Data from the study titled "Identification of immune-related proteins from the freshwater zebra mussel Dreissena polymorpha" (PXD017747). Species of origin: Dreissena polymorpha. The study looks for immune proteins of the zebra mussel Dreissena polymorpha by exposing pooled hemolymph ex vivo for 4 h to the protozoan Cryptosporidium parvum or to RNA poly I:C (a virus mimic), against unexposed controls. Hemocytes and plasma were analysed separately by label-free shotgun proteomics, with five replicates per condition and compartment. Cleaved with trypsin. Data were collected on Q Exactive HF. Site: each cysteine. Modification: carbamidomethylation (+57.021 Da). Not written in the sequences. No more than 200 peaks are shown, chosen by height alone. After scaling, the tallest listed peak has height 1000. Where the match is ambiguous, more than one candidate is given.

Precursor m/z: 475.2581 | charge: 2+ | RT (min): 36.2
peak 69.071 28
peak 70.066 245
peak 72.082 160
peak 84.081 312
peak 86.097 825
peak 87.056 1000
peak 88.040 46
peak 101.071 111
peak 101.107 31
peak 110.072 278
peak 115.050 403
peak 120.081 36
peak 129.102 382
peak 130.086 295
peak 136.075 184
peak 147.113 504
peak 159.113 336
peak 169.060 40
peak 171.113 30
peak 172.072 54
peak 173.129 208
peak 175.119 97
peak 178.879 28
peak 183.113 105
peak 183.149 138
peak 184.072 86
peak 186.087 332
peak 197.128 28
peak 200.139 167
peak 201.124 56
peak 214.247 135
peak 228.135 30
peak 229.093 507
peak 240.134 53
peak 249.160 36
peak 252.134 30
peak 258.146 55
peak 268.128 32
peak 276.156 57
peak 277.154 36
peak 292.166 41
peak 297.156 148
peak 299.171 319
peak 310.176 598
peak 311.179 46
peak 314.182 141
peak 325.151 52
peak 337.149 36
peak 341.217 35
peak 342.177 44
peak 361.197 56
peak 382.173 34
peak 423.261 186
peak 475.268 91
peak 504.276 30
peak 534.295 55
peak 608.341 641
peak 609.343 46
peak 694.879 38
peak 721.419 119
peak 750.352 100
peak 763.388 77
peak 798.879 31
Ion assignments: 84.081 immonium K-NH3; 86.097 immonium L/I; 87.056 a2; 101.071 immonium Q; 101.107 immonium K; 115.050 b2; 129.102 y1-H2O; 130.086 y1-NH3; 136.075 immonium Y; 147.113 y1; 171.113 internal-LG; 172.072 internal-GN; 186.087 internal-GQ; 200.139 internal-NL-CO; 228.135 internal-NL; 229.093 b3; 249.160 internal-IY-CO; 277.154 internal-IY; 292.166 y2-H2O; 299.171 internal-LGQ; 310.176 y2; 311.179 y2 isotope; 314.182 a4; 325.151 b4-NH3; 342.177 b4; 382.173 b5-NH3; 423.261 y3; 534.295 y4-NH3; 608.341 y5; 609.343 y5 isotope; 721.419 y6
Top hit: GGNLGQIYK
Assignment confidence: 0.99
Mass error: -1.3 ppm
Cleavages seen: 6 of 8
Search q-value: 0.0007